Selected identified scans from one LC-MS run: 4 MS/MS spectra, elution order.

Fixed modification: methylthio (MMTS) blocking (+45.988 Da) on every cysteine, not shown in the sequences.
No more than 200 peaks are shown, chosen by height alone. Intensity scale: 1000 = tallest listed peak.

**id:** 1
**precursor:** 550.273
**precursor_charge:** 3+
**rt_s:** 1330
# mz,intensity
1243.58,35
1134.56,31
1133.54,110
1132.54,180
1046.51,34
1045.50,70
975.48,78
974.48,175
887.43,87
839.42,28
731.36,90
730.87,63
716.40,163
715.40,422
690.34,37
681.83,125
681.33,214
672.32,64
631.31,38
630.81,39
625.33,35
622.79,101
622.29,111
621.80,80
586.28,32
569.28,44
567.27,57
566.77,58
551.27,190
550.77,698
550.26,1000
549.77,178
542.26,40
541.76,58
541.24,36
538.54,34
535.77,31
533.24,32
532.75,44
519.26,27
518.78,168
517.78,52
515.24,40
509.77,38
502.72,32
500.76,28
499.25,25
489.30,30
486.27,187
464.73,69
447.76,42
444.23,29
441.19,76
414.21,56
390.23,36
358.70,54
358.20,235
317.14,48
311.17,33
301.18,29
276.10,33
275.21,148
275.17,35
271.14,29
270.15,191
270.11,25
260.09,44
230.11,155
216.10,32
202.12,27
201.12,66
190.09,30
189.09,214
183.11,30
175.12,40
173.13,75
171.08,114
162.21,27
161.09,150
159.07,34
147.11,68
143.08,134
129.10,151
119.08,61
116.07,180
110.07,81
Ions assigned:
- y1, 147.11
- y2, 275.21
- y3, 390.23
- y4, 489.30
- y6, 715.40
- y6^2, 358.20
- y8, 887.43
- y8^2, 444.23
- y9, 974.48
- y10, 1045.50
- y11, 1132.54
- y11^2, 566.77
- y12^2, 630.81
- y13^2, 681.33
- y14^2, 730.87
- b2, 189.09
- y1-H2O, 129.10
- y12-NH3, 1243.58
- y12-H2O^2, 621.80
- y12-NH3^2, 622.29
- y13-H2O^2, 672.32
- b2-H2O, 171.08
- b3-H2O, 270.15
- b5-H2O, 499.25
- b6-H2O, 586.28
- a2, 161.09
- internal SA, 159.07
- internal TV-CO, 173.13
- internal TV-H2O, 183.11
- internal TV, 201.12
- internal QS, 216.10
- internal TQ, 230.11
- internal SGD, 260.09
- internal TQS, 317.14
- internal DPEV, 441.19
- b2 13C, 190.09
- y6^2 13C, 358.70
- y11^2 13C, 567.27
- y12-NH3^2 13C, 622.79
- y12^2 13C, 631.31
- y13^2 13C, 681.83
- y6 13C, 716.40
- y9 13C, 975.48
- y10 13C, 1046.51
- y11 13C, 1133.54
Sequence: STVTQSASGDPEVDKK 99%

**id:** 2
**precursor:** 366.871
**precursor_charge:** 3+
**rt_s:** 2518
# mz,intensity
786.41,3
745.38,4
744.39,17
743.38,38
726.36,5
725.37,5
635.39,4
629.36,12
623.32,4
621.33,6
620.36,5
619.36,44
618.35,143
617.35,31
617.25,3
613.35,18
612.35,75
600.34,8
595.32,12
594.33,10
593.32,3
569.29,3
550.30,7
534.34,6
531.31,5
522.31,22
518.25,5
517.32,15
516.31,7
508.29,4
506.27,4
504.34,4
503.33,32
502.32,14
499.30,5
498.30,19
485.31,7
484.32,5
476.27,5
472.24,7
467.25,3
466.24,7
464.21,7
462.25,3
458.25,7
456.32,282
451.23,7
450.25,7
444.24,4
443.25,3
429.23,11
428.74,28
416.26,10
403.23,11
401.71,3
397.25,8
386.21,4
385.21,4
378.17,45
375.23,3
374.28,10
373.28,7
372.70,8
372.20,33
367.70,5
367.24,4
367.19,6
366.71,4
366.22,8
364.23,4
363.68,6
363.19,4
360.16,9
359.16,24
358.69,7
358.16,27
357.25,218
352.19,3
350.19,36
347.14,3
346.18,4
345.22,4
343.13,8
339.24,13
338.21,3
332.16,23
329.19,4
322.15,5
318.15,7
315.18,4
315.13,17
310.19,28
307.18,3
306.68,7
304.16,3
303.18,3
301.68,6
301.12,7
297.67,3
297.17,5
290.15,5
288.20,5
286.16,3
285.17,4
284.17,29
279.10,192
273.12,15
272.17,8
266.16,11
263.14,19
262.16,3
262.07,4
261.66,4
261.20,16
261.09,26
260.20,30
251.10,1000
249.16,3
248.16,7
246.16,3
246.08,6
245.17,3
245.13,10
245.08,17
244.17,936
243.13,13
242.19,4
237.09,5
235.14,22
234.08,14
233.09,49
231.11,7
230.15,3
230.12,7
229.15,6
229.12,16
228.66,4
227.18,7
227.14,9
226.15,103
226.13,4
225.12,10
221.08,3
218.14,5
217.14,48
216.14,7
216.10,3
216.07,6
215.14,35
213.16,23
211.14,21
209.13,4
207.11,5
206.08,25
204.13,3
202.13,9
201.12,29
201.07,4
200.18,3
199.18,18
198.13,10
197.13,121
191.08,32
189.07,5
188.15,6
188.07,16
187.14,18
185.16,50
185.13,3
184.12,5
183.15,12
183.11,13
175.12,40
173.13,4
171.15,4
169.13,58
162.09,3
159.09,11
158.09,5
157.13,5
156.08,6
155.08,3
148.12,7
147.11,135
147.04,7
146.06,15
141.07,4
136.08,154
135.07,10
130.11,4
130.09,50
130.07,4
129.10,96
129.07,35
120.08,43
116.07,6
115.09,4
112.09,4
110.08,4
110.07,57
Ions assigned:
- y1, 147.11
- y2, 284.17
- y3, 397.25
- y4, 498.30
- y5, 612.35
- y5^2, 306.68
- y6, 743.38
- y6^2, 372.20
- y7^2, 428.74
- b2, 243.13
- y1-H2O, 129.10
- y1-NH3, 130.09
- y2-H2O, 266.16
- y5-H2O, 594.33
- y5-NH3, 595.32
- y6-H2O, 725.37
- y6-NH3, 726.36
- y6-H2O^2, 363.19
- y6-NH3^2, 363.68
- y8-H2O^2, 476.27
- b2-H2O, 225.12
- b3-H2O, 338.21
- a2, 215.14
- immonium H, 110.07
- y1-H2O 13C, 130.11
- y1 13C, 148.12
- a2 13C, 216.14
- y2 13C, 285.17
- y5^2 13C, 307.18
- y6^2 13C, 372.70
- y5 13C, 613.35
- y6 13C, 744.39
Sequence: EILMNTLHK 90%

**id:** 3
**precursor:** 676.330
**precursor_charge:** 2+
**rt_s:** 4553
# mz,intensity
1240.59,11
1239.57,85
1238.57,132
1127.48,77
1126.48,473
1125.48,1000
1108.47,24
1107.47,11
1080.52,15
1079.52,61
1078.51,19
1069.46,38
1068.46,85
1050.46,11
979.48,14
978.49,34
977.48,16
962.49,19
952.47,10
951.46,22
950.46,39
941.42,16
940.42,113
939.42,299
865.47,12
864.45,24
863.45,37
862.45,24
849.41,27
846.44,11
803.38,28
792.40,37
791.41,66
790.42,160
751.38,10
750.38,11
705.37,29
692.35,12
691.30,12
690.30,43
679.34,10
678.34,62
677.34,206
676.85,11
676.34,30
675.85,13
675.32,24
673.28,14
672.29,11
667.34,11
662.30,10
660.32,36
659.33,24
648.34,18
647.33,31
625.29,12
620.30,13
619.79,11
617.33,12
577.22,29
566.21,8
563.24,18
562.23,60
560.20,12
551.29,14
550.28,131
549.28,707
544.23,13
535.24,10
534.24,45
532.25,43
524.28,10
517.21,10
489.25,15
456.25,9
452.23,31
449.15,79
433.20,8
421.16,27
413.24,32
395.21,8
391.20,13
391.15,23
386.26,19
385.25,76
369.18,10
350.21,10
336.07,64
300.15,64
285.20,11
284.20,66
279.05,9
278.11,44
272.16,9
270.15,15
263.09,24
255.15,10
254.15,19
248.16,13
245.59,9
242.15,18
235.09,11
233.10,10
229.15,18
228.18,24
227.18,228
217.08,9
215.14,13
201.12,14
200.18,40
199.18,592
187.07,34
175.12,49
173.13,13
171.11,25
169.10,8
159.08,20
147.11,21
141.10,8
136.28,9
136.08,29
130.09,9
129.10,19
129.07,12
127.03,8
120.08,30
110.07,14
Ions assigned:
- y1, 175.12
- y4, 452.23
- y5, 549.28
- y7, 790.42
- y8, 939.42
- y9, 1068.46
- y10, 1125.48
- y11, 1238.57
- y11^2, 619.79
- b2, 227.18
- b3, 284.20
- b4, 413.24
- b5, 562.23
- b7, 803.38
- y5-NH3, 532.25
- y6-NH3, 660.32
- y9-H2O, 1050.46
- y10-H2O, 1107.47
- y10-NH3, 1108.47
- b5-H2O, 544.23
- a2, 199.18
- a5, 534.24
- internal GE-CO, 159.08
- internal LG, 171.11
- internal GE, 187.07
- internal CL-CO, 235.09
- internal LQ, 242.15
- internal CL, 263.09
- internal GGY, 278.11
- internal LGE, 300.15
- internal GEC, 336.07
- internal CLQ, 391.15
- internal LGEC, 449.15
- immonium Y, 136.08
- a2 13C, 200.18
- b2 13C, 228.18
- b3 13C, 285.20
- a5 13C, 535.24
- y5 13C, 550.28
- b5 13C, 563.24
- y8 13C, 940.42
- y8 13C2, 941.42
- y9 13C, 1069.46
- y10 13C, 1126.48
- y10 13C2, 1127.48
- y11 13C, 1239.57
Sequence: ILGECLQPGGYR 99%

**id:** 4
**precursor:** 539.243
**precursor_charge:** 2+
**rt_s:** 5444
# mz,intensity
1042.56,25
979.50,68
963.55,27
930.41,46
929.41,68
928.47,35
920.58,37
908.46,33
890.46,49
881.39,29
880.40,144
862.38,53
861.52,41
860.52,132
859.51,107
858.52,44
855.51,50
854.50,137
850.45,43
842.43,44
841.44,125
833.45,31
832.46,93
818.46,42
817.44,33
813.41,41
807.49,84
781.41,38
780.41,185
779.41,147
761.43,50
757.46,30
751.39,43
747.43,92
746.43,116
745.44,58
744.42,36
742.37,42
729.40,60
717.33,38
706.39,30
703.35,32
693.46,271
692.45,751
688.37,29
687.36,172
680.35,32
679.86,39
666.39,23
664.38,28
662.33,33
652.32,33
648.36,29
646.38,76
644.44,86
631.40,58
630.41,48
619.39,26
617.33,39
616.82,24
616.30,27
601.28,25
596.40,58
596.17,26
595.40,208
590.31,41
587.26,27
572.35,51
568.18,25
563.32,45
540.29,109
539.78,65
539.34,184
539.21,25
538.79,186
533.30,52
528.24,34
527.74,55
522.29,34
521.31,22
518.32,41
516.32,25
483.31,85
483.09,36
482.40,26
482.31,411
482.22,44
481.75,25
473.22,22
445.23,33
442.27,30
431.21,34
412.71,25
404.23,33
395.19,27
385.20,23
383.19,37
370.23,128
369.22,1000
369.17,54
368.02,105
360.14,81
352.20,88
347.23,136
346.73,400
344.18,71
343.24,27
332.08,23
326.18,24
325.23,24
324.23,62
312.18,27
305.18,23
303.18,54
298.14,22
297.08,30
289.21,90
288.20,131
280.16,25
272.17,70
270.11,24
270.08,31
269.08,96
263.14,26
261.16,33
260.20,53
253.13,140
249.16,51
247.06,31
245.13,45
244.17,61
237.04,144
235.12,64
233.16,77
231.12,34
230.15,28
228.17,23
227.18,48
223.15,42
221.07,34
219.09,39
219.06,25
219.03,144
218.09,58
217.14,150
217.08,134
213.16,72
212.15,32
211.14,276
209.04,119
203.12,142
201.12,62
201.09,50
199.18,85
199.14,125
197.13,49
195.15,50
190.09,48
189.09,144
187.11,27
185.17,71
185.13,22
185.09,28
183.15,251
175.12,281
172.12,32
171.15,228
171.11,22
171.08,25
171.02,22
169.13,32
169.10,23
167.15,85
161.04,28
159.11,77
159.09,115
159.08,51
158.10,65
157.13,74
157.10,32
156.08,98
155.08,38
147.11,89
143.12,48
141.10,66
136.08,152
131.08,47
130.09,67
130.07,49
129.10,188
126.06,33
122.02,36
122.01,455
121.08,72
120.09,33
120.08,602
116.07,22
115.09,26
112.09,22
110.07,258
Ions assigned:
- y1, 175.12
- y2, 272.17
- y3, 369.22
- y4, 482.31
- y5, 595.40
- y6, 692.45
- y6^2, 346.73
- y7, 841.44
- y8, 928.47
- b2, 237.04
- b4, 483.09
- b5, 596.17
- y3-NH3, 352.20
- y7-NH3^2, 412.71
- b2-H2O, 219.03
- b3-H2O, 368.02
- a1, 122.01
- a2, 209.04
- a5, 568.18
- internal PLL, 324.23
- internal CPL, 360.14
- internal CPLL, 473.22
- immonium R-NH3, 112.09
- internal PLL 13C, 325.23
- y6^2 13C, 347.23
- y3 13C, 370.23
- y4 13C, 483.31
- y5 13C, 596.40
- y6 13C, 693.46
Sequence: CSCPLLPPR 99%

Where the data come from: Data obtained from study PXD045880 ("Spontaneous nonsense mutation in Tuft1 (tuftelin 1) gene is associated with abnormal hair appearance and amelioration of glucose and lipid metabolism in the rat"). The origin of the sample is Rattus norvegicus. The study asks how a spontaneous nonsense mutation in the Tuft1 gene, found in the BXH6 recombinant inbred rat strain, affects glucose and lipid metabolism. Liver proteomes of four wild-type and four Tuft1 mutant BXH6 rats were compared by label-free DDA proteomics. Sample conditions: strain: BXH6 recombinant inbred; material: liver; genotype: Tuft1 nonsense mutant. Peptides were generated by digestion with trypsin. Mass spectrometer: Orbitrap Exploris 480. Fragmentation method: HCD.